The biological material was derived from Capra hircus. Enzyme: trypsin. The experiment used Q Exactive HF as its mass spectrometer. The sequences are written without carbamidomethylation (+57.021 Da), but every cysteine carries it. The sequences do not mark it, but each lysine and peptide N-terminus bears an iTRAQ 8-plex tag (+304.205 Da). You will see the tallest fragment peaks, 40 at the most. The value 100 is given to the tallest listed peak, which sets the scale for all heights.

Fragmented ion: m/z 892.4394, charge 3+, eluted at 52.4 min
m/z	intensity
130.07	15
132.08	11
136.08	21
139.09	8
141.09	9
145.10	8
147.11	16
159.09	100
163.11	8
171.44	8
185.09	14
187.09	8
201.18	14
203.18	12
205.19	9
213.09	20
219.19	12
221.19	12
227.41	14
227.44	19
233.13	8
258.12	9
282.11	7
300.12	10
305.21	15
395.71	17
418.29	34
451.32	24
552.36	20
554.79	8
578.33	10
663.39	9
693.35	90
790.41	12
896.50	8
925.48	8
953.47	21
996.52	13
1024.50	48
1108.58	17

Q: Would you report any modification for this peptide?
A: No modifications to list.

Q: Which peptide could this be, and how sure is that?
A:
1. ICDPYAWLEDPDSEQTK (almost certain)

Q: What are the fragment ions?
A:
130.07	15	?
132.08	11	?
136.08	21	immonium Y
139.09	8	?
141.09	9	?
145.10	8	?
147.11	16	?
159.09	100	immonium W
163.11	8	?
171.44	8	?
185.09	14	internal DP-CO
187.09	8	?
201.18	14	?
203.18	12	?
205.19	9	?
213.09	20	internal DP
219.19	12	?
221.19	12	?
227.41	14	?
227.44	19	?
233.13	8	?
258.12	9	internal AW
282.11	7	?
300.12	10	internal PDS
305.21	15	cleaved tag
395.71	17	?
418.29	34	b1
451.32	24	y1
552.36	20	y2
554.79	8	y7²⁺
578.33	10	b2
663.39	9	y3-NH3
693.35	90	b3
790.41	12	b4
896.50	8	y5
925.48	8	a5
953.47	21	b5
996.52	13	?
1024.50	48	b6
1108.58	17	y7